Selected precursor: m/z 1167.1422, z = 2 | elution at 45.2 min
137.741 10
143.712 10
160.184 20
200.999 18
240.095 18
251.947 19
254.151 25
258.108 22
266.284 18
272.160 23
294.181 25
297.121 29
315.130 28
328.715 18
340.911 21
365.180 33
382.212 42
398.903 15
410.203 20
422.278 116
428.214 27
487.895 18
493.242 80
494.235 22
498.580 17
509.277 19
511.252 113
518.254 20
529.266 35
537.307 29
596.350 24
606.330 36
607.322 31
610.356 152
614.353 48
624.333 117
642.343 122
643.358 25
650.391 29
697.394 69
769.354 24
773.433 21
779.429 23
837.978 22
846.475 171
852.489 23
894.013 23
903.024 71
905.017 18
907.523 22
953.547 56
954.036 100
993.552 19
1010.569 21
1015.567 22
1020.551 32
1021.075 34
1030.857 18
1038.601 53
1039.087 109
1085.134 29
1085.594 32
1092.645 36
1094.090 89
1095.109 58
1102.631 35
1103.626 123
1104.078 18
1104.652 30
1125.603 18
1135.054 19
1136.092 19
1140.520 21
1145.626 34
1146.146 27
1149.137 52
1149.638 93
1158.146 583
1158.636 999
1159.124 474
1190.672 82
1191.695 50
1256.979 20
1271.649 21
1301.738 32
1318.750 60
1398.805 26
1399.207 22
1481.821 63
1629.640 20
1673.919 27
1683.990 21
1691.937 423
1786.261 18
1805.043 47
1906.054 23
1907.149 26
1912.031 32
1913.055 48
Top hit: EQGLTLPLYQSPVKELDKFK
Confidence: 0.99
Chemical formula: C108H173N25O32; Calculated monoisotopic mass: 2332.2678 Da; Matched intensity: 63%; Observed mass: 2332.270 Da; Order taken from the database: P7-L8, P12-V13
Peak identities:
p-NH3²⁺: 1158.636
p-H2O²⁺: 1158.146
y14: 1691.937
y14²⁺: 846.475
y9: 1103.626
b6: 642.343
b6-H2O: 624.333
y3: 422.278
b5-H2O: 511.252
b19²⁺: 1094.090
y10: 1190.672
y15²⁺: 903.024
y12: 1481.821
y11: 1318.750
y16²⁺: 953.547
y18²⁺: 1038.601
a6: 614.353
y15: 1805.043
y19²⁺: 1102.631
b5: 529.266
b19-NH3²⁺: 1085.594
b18²⁺: 1020.551
b17: 1912.031
y4: 537.307
y5: 650.391
b3-H2O: 297.121
b3: 315.130
y14-H2O: 1673.919
b4: 428.214
internal-GLT-H2O: 254.151
y2: 294.181
y6: 779.429
y15-H2O²⁺: 894.013
b8: 852.489
y16: 1906.054
internal-GLT: 272.160
y7: 907.523
b2: 258.108
b4-H2O: 410.203
b10-H2O: 1125.603
b2-H2O: 240.095

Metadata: Conditions of this sample: run type: standard. The fragments were produced by HCD. The sample consists of synthetic peptides.